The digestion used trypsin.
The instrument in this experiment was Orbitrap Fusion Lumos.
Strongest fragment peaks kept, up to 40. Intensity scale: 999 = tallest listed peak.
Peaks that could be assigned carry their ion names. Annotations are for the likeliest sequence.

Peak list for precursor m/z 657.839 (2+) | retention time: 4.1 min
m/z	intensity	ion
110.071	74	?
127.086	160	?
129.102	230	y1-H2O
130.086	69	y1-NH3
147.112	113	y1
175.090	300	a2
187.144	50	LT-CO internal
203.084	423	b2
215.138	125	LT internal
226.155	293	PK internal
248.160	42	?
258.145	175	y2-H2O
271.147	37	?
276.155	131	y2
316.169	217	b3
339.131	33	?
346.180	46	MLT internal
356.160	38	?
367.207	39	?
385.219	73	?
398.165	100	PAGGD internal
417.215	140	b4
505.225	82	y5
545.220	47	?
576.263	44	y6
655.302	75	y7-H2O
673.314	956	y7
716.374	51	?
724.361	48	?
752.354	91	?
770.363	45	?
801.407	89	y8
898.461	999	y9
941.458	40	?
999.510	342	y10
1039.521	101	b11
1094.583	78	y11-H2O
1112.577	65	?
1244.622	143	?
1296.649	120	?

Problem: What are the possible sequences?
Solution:
- AMLTPKPAGGDEK, very strong

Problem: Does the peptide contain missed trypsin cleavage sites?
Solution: None were missed.

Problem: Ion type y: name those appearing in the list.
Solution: y1, y2, y5, y6, y7, y8, y9 and y10.

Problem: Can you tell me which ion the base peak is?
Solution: Peak at m/z 898.461, assigned y9: the last 9 residues (PKPAGGDEK), charge 1+.